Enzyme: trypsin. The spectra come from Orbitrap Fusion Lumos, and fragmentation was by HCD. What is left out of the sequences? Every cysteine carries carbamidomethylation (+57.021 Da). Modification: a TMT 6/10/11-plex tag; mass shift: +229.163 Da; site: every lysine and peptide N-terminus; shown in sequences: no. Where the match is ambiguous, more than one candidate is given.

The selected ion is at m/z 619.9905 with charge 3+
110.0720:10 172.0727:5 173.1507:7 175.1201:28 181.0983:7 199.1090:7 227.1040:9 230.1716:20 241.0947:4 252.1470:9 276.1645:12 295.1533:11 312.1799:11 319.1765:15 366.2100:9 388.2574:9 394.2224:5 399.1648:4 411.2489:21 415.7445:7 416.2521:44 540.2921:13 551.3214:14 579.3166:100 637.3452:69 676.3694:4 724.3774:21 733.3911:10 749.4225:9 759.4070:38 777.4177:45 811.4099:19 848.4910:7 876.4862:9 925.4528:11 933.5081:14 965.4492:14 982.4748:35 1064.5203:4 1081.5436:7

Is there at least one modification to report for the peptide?
Negative.

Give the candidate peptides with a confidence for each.
* WYPTVGNSSPEVHR | 99%

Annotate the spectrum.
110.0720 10 imm(H)
172.0727 5 int GN
173.1507 7 unassigned
175.1201 28 y1
181.0983 7 int PT-18
199.1090 7 int PT
227.1040 9 int PE
230.1716 20 whole tag
241.0947 4 unassigned
252.1470 9 unassigned
276.1645 12 unassigned
295.1533 11 y2-17
312.1799 11 y2
319.1765 15 y5^2
366.2100 9 unassigned
388.2574 9 a1
394.2224 5 y3-17
399.1648 4 unassigned
411.2489 21 y3
415.7445 7 unassigned
416.2521 44 b1
540.2921 13 y4
551.3214 14 a2
579.3166 100 b2
637.3452 69 y5
676.3694 4 b3
724.3774 21 y6
733.3911 10 unassigned
749.4225 9 a4
759.4070 38 b4-18
777.4177 45 b4
811.4099 19 y7
848.4910 7 a5
876.4862 9 b5
925.4528 11 y8
933.5081 14 b6
965.4492 14 y9-17
982.4748 35 y9
1064.5203 4 y10-17
1081.5436 7 y10

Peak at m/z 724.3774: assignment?
m/z: 724.3774 | Ion: y6 | Description: the last 6 residues (SPEVHR), charge 1+

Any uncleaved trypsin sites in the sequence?
It has none.

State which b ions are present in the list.
b1, b2, b3, b4, b5 and b6.